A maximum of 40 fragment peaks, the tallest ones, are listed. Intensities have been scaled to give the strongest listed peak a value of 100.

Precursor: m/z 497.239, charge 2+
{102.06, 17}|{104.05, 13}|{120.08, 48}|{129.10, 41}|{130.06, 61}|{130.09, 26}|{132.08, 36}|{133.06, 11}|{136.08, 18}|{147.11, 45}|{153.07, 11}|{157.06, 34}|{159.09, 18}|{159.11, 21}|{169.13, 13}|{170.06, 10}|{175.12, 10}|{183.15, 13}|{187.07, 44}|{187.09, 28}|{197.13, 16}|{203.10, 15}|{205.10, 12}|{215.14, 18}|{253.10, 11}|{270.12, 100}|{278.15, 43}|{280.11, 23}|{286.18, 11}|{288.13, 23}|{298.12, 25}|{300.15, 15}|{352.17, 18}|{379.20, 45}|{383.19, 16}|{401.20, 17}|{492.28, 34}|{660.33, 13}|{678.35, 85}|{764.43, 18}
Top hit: EWGELTMK - 0.99
PTMs: none; Formula: C44H68N10O14S; Share of listed intensity explained: 43%; Cleavages seen: 5 of 7; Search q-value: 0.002; Measured neutral mass: 992.463 Da
Fragment annotation:
{102.06, 17} (a1)|{104.05, 13} (immonium M)|{120.08, 48} (?)|{129.10, 41} (y1-H2O)|{130.06, 61} (?)|{130.09, 26} (y1-NH3)|{132.08, 36} (?)|{133.06, 11} (?)|{136.08, 18} (?)|{147.11, 45} (y1)|{153.07, 11} (?)|{157.06, 34} (?)|{159.09, 18} (immonium W)|{159.11, 21} (?)|{169.13, 13} (?)|{170.06, 10} (?)|{175.12, 10} (?)|{183.15, 13} (?)|{187.07, 44} (?)|{187.09, 28} (?)|{197.13, 16} (?)|{203.10, 15} (?)|{205.10, 12} (?)|{215.14, 18} (?)|{253.10, 11} (?)|{270.12, 100} (?)|{278.15, 43} (y2)|{280.11, 23} (?)|{286.18, 11} (?)|{288.13, 23} (a2)|{298.12, 25} (b2-H2O)|{300.15, 15} (internal GEL)|{352.17, 18} (?)|{379.20, 45} (y3)|{383.19, 16} (?)|{401.20, 17} (internal GELT)|{492.28, 34} (y4)|{660.33, 13} (y6-H2O)|{678.35, 85} (y6)|{764.43, 18} (?)

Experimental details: Protein digestion was performed with trypsin. Spectra from Q Exactive.